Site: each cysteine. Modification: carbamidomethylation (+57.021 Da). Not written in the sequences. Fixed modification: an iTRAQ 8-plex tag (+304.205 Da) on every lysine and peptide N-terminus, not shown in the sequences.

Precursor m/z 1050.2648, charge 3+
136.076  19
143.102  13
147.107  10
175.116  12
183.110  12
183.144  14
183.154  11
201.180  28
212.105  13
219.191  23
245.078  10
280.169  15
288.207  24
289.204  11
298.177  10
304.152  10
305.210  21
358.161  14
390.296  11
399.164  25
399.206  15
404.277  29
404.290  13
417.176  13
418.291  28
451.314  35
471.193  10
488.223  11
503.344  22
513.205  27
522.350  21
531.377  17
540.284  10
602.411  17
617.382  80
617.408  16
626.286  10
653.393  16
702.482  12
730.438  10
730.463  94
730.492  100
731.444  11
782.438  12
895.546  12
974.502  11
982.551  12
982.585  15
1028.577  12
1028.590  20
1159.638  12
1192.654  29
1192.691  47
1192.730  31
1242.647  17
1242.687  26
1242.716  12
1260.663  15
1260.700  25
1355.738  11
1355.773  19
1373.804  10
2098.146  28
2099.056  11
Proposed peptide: VVNIPNSMTILDELLPISIEMAK (prob. 99%)
Modified residues: only the fixed ones
Molecular formula: C127[13C]14H242N32[15N]2O41S2
Theoretical neutral mass: 3147.7749 Da
Error: -0.7 ppm
Explained intensity: 39%
Backbone bonds with an ion: 14 of 22
Measured neutral mass: 3147.773 Da
Explained peaks:
305.21	intact tag
358.16	internal-LDE
404.28	b1
451.31	y1
503.34	b2
522.35	y2
617.38	b3
653.39	y3
730.46	b4
782.44	y4
982.55	y6
1028.59	b7
1159.64	b8
1192.69	y8
1242.69	b9-H2O
1260.70	b9
1355.77	b10-H2O
1373.80	b10

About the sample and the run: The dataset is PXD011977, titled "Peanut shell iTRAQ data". Source species: Arachis hypogaea. Cleaved with trypsin. Source instrument: TripleTOF 5600.